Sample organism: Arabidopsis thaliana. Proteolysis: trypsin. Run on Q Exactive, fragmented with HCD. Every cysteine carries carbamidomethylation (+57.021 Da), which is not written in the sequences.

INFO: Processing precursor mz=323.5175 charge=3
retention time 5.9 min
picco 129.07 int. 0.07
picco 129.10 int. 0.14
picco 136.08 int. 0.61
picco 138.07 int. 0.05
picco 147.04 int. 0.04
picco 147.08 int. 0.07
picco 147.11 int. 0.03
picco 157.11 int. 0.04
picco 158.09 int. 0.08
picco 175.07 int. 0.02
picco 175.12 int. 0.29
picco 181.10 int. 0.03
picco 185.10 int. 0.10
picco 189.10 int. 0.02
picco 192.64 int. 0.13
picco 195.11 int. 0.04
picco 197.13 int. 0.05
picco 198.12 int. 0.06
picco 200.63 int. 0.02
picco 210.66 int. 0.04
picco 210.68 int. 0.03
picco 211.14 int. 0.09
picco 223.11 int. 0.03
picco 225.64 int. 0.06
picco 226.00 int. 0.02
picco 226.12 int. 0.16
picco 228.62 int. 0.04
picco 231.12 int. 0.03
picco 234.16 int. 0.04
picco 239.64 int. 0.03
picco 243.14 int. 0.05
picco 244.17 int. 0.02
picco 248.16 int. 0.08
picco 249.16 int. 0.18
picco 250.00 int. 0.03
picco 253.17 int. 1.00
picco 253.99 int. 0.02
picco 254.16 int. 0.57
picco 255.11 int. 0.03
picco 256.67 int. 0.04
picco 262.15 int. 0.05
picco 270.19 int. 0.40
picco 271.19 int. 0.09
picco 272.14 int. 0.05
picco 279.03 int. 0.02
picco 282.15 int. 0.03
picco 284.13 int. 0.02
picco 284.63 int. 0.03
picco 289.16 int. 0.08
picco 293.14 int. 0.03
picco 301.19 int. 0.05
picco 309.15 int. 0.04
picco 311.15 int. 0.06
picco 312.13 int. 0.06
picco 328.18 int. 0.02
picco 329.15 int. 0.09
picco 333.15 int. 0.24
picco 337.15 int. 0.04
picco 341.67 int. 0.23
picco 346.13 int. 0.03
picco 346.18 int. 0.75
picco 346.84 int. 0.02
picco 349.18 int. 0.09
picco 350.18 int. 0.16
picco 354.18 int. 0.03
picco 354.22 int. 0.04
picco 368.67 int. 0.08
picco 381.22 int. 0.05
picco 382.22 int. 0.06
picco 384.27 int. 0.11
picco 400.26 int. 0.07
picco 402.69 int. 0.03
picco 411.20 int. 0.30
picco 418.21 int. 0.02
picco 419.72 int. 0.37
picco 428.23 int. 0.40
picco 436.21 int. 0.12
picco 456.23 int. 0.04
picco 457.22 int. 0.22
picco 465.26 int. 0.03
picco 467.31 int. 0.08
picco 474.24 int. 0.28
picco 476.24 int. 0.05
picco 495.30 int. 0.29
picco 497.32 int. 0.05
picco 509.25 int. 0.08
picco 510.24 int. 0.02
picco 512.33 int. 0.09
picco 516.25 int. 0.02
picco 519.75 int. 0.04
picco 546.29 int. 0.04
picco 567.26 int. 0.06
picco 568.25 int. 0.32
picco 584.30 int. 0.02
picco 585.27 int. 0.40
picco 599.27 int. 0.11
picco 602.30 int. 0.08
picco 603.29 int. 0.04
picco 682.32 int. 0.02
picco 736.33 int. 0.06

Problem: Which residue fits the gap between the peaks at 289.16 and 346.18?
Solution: A difference of 57.02 is observed; it matches glycine (G), residue mass 57.02.

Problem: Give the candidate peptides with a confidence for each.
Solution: IRPQQGNR
Est. probability: 0.99

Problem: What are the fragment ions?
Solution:
| m/z | ion |
|---|---|
| 175.12 | y1 |
| 289.16 | y2 |
| 346.18 | y3 |
| 474.24 | y4 |
| 602.30 | y5 |
| 350.18 | y6(2+) |
| 428.23 | y7(2+) |
| 270.19 | b2 |
| 495.30 | b4 |
| 248.16 | b4(2+) |
| 157.11 | y1-H2O |
| 158.09 | y1-NH3 |
| 272.14 | y2-NH3 |
| 329.15 | y3-NH3 |
| 456.23 | y4-H2O |
| 457.22 | y4-NH3 |
| 585.27 | y5-NH3 |
| 293.14 | y5-NH3(2+) |
| 682.32 | y6-NH3 |
| 341.67 | y6-NH3(2+) |
| 419.72 | y7-NH3(2+) |
| 253.17 | b2-NH3 |
| 239.64 | b4-NH3(2+) |
| 467.31 | a4 |
| 198.12 | int. PQ-CO |
| 226.12 | int. PQ |
| 254.16 | int. RP |
| 354.18 | int. PQQ |
| 382.22 | int. RPQ |

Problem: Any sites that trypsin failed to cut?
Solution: No missed sites.

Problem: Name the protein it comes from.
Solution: NAD(P)H-quinone oxidoreductase subunit K, chloroplastic (ndhK, P56756), residues 166 to 173.